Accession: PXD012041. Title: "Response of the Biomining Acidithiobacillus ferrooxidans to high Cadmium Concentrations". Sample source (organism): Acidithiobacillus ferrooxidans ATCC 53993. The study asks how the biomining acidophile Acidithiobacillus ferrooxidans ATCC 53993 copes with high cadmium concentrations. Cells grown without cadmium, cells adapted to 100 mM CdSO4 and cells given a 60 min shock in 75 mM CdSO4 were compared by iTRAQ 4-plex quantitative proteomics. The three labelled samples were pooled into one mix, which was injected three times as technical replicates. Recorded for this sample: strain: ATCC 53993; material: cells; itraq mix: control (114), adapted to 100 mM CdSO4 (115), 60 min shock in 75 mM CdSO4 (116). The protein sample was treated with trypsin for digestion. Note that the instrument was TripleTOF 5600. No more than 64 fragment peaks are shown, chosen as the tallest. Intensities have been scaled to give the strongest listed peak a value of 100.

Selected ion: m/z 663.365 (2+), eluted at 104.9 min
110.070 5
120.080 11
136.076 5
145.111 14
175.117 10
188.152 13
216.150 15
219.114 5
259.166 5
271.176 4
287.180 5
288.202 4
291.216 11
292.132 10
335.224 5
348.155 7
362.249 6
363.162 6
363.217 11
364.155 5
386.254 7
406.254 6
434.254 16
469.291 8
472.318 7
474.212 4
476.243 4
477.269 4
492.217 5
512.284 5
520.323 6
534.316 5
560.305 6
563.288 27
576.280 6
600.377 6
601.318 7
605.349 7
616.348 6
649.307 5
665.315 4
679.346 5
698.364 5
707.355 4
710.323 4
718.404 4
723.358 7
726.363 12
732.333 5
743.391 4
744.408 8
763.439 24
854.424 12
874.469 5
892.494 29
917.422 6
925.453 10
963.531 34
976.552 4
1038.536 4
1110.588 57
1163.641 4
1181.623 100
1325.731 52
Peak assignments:
120.080 → F immonium
136.076 → Y immonium
145.111 → intact tag
175.117 → y1
188.152 → a1
216.150 → b1
219.114 → int(FA)
271.176 → y2-NH3
288.202 → y2
335.224 → a2
348.155 → int(FAE)
363.217 → b2
406.254 → a3
434.254 → b3
472.318 → y4
563.288 → b4
600.377 → y5
698.364 → a5
726.363 → b5
763.439 → y6
854.424 → b6
874.469 → y7-H2O
892.494 → y7
925.453 → b7
963.531 → y8
1038.536 → b8
1110.588 → y9
1325.731 → prec
Proposed peptides:
#1 [+144.1021]-AFAEYQALLR, confident
Mods: an iTRAQ 4-plex tag on the N-terminus
Calculated monoisotopic mass: 1324.7261 Da
Backbone bonds with an ion: 9 of 9
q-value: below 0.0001
Stretches of unproven order: none